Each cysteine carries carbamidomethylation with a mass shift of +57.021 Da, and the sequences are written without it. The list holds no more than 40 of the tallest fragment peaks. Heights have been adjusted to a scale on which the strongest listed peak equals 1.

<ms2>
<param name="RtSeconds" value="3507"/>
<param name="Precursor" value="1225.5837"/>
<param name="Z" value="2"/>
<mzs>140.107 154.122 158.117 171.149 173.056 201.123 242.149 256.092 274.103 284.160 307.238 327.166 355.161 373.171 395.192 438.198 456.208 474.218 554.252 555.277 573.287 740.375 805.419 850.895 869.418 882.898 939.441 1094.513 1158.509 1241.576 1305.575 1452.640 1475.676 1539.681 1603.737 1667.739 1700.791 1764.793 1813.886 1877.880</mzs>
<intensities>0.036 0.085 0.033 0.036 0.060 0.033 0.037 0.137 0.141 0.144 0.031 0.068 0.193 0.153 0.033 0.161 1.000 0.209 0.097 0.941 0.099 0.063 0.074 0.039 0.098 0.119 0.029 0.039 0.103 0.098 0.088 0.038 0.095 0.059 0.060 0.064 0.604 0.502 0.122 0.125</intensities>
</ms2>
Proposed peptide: [+43.0058]-ETVTVLPGASFFSSDESFAM[+15.9949]IR
P(correct): 0.90
Next best: n/a
Modified residues: carbamylation on the N-terminus and oxidation on M20; Precursor error: +2.3 ppm; Share of listed intensity explained: 88%; Cleavages seen: 13 of 21; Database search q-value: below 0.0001; Precursor neutral mass: 2449.153 Da; Stretches of unproven order: G8-A9, S13-D15, S17-R22
Fragment annotation:
* 456.208 = b4-H2O
* 555.277 = b5-H2O
* 1700.791 = y16-CH4SO
* 1764.793 = y16
* 474.218 = b4
* 355.161 = b3-H2O
* 373.171 = b3
* 274.103 = b2
* 256.092 = b2-H2O
* 1877.880 = y17
* 1813.886 = y17-CH4SO
* 882.898 = y16^2
* 1158.509 = y10
* 573.287 = b5
* 869.418 = y7
* 1241.576 = y11-CH4SO
* 1475.676 = y13-CH4SO
* 1305.575 = y11
* 805.419 = y7-CH4SO
* 1667.739 = y15
* 740.375 = y6
* 1603.737 = y15-CH4SO
* 173.056 = b1
* 1539.681 = y13
* 1094.513 = y10-CH4SO
* 850.895 = y16-CH4SO^2
* 1452.640 = y12
* 201.123 = int. TV
* 939.441 = y17^2

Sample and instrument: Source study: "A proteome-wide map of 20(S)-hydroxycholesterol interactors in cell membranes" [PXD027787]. Sample from Mus musculus. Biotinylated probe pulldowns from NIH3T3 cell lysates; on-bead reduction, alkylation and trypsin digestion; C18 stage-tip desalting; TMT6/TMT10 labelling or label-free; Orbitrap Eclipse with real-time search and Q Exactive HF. Sample details: strain: NIH3T3; material: cell lysate; extract: biotinylated 20(S)-hydroxycholesterol probe pulldown. Proteolysis was carried out with trypsin. Ions fragmented via HCD.